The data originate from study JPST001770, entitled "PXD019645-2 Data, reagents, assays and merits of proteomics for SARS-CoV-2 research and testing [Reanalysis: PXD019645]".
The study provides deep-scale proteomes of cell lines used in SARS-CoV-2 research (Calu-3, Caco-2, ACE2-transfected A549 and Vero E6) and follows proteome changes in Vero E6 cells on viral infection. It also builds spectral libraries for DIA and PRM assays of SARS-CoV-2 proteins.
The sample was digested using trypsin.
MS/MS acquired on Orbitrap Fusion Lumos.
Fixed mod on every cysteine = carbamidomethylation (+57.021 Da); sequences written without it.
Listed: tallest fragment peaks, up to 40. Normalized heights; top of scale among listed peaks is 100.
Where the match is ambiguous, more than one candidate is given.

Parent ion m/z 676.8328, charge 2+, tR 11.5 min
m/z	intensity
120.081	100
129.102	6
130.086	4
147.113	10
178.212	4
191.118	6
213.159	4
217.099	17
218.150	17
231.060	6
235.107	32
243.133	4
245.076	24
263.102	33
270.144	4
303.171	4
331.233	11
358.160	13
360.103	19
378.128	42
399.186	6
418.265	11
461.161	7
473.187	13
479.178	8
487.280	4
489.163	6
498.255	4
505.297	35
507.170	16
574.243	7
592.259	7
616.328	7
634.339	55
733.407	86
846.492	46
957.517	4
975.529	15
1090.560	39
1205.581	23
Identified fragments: y1 +K = 147.113; y2 +A = 218.150; y3 +L = 331.233; y4 +S = 418.265; y5 +S = 505.297; y6 +E = 634.339; y7 +V = 733.407; y8 +L = 846.492; y9 +E = 975.529; y10 +D = 1090.560; y11 +D = 1205.581; b2 +FD = 263.102; b3 +D = 378.128; b4 +E = 507.170; y1-H2O = 129.102; y1-NH3 = 130.086; y6-H2O = 616.328; y9-H2O = 957.517; b4-H2O = 489.163; a2 = 235.107; a4 = 479.178; int. LV = 213.159; int. DD = 231.060; int. EL = 243.133; int. DE = 245.076; int. DEL = 358.160; int. DDE = 360.103; int. DDEL = 473.187; immonium F = 120.081
Plausible peptides:
#1 FDDELVESSLAK: confident, 99%
Monoisotopic mass: 1351.6507 Da; Precursor mass error: +0.2 ppm